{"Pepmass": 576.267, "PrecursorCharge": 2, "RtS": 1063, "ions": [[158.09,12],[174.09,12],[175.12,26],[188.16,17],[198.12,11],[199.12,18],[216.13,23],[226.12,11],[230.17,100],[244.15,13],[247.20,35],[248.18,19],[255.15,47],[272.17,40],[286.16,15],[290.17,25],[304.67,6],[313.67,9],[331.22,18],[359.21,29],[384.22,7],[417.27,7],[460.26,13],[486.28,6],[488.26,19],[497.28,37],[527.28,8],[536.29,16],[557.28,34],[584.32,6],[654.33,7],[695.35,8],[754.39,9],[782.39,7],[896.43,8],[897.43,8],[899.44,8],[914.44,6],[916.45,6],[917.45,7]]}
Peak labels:
- 158.09: y1-17
- 175.12: y1
- 226.12: int(PQ)
- 230.17: tag ion
- 255.15: y2-17
- 272.17: y2
- 331.22: a1
- 359.21: b1
- 460.26: a2
- 488.26: b2
- 497.28: y4
- 527.28: precursor-98^2
- 557.28: b3-98
- 654.33: b4-98
- 695.35: y6-98
- 782.39: b5-98
Peptide matches:
1) (tmt)-EES(ph)PQPR: very high
PTMs: a TMT 6/10/11-plex tag on the N-terminus and phosphorylation on S3 | Molecular formula: C42[13C]4H76N12[15N]O19P | Organism: Homo sapiens | Residues whose order the peaks leave open: P4-Q5

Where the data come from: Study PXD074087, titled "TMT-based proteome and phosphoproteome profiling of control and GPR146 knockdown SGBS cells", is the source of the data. Sample species: Homo sapiens. Recorded for this sample: strain: SGBS; material: preadipocyte cells; extract: TiO2-enriched phosphopeptides; multiplexed conditions: control and GPR146 knockdown, 3 replicates each. Protein digestion was performed with trypsin. Peptides were fragmented with HCD and the spectra were recorded on Orbitrap Fusion Lumos.